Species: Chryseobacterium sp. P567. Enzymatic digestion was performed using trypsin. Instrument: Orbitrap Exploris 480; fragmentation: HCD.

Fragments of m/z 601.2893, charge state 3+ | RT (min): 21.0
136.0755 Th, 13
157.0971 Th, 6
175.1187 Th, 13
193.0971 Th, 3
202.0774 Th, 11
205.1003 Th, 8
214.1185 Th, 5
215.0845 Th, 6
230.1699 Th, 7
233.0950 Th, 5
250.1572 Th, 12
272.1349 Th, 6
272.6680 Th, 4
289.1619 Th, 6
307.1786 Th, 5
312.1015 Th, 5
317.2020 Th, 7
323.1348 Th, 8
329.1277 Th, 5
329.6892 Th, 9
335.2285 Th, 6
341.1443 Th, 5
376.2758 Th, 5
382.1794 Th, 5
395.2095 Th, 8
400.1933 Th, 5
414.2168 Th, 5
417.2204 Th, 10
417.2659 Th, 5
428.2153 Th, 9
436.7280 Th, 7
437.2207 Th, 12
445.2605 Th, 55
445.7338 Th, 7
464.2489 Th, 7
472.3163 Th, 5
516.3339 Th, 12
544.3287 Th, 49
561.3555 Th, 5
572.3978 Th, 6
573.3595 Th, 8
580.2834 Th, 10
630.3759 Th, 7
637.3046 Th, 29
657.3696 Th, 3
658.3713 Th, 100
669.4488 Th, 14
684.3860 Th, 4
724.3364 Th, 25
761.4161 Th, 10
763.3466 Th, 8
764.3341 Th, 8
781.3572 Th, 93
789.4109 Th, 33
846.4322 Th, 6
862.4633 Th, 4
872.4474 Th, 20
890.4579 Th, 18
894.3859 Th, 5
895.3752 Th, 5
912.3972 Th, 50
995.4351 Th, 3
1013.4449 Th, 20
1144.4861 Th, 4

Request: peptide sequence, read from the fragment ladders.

Precursor neutral mass is 1800.846 Da (m/z 601.2893, charge state 3+).

We read the y series from the C-terminus, starting from water plus a proton (19.018):
y1 175.1187: +156.1009 = R
y2 289.1619: +114.0432 = N
y3 417.2204: +128.0585 = Q
y4 580.2834: +163.0630 = Y
y5 637.3046: +57.0212 = G
y6 724.3364: +87.0318 = S
y7 781.3572: +57.0208 = G
y8 912.3972: +131.0400 = M
y9 1013.4449: +101.0477 = T
y10 1144.4861: +131.0412 = M
Last y ion to whole peptide (MH+): 657.37 = unidentified residues

From the N-terminus, the b series, with one proton (1.007) as its origin:
b1 317.2020: +316.1947 = S with the terminal +229.16
b2 445.2605: +128.0585 = Q
b3 544.3287: +99.0682 = V
b4 658.3713: +114.0426 = N
b5 789.4109: +131.0396 = M
b6 890.4579: +101.0470 = T

Match: [TMT6plex]-SQVNMTMGSGYQNR, calculated mass 1800.845 Da.

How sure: 99%
Fragment annotation: {"imm Y": 136.0755, "y1": 175.1187, "MT-CO internal": 205.1003, "VN internal": 214.1185, "MT-H2O internal": 215.0845, "intact tag": 230.1699, "MT internal": 233.0950, "y2-NH3": 272.1349, "y2": 289.1619, "b1": 317.2020, "y7-H2O++": 382.1794, "y3-NH3": 400.1933, "y3": 417.2204, "a2": 417.2659, "b2": 445.2605, "a3": 516.3339, "b3": 544.3287, "y4": 580.2834, "a4": 630.3759, "y5": 637.3046, "b4": 658.3713, "y6": 724.3364, "a5": 761.4161, "y7-H2O": 763.3466, "y7-NH3": 764.3341, "y7": 781.3572, "b5": 789.4109, "a6": 862.4633, "b6-H2O": 872.4474, "b6": 890.4579, "y8-H2O": 894.3859, "y8-NH3": 895.3752, "y8": 912.3972, "y9-H2O": 995.4351, "y9": 1013.4449, "y10": 1144.4861}